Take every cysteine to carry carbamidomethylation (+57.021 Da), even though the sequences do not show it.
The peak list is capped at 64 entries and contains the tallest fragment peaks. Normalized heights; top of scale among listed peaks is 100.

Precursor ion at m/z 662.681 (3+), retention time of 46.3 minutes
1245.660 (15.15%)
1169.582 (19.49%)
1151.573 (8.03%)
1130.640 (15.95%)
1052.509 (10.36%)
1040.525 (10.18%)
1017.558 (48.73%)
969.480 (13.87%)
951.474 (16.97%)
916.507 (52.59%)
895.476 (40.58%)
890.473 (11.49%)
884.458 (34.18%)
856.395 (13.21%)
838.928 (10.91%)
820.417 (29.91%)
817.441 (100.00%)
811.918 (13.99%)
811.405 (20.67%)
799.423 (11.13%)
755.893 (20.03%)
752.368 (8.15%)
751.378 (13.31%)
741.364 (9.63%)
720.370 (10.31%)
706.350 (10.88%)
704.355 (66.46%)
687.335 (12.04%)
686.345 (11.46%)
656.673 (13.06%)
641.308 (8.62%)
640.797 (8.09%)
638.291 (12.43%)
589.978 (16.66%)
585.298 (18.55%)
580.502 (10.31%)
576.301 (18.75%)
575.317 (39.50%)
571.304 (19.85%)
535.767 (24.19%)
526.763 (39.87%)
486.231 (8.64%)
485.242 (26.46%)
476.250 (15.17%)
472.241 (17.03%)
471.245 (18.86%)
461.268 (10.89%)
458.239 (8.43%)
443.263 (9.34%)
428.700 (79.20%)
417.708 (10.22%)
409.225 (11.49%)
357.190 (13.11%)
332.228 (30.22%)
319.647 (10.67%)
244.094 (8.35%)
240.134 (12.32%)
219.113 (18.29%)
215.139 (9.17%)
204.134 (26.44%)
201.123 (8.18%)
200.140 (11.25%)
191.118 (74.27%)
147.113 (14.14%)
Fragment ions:
y1 147.11
y2 204.13
y3 332.23
y4 461.27
y5 575.32
y6 704.36
y7 817.44
y7++ 409.23
y8 916.51
y9 1017.56
y10 1130.64
y11 1245.66
y13++ 720.37
y14++ 755.89
y15++ 820.42
y16++ 884.46
y16+++ 589.98
b2 219.11
b4 476.25
b7 741.36
b8 856.40
b8++ 428.70
b9 969.48
b9++ 485.24
b10++ 535.77
b11 1169.58
b11++ 585.30
y4-H2O 443.26
y6-H2O 686.35
y6-NH3 687.34
y7-H2O 799.42
y15-H2O++ 811.41
b4-H2O 458.24
b9-H2O 951.47
b10-H2O 1052.51
b10-H2O++ 526.76
b11-H2O 1151.57
b11-H2O++ 576.30
a2 191.12
p-H2O+++ 656.67
internal TV 201.12
internal LT 215.14
internal EN 244.09
Best match: AFKEAGHDLTVIENEKGK (prob. 99%)
Formula: C87H140N24O29
Theoretical neutral mass: 1985.0218 Da
Explained intensity: 79%
Protein match: YfkM (BATR1942_01500, A0ABM5LTU7)
Location: 24-41
Organism: Bacillus atrophaeus
Neutral mass: 1985.021 Da
Order not shown by the fragments: A1-F2, G6-H7

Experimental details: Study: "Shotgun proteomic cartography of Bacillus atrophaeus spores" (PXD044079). Biological source: Bacillus atrophaeus ATCC 9372. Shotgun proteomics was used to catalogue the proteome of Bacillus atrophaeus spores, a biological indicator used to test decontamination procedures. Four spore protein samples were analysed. Experimental condition: strain: ATCC 9372; material: spores; extract: SDS-PAGE single band, trypsin digest. Enzyme: trypsin. Acquired on Q Exactive HF.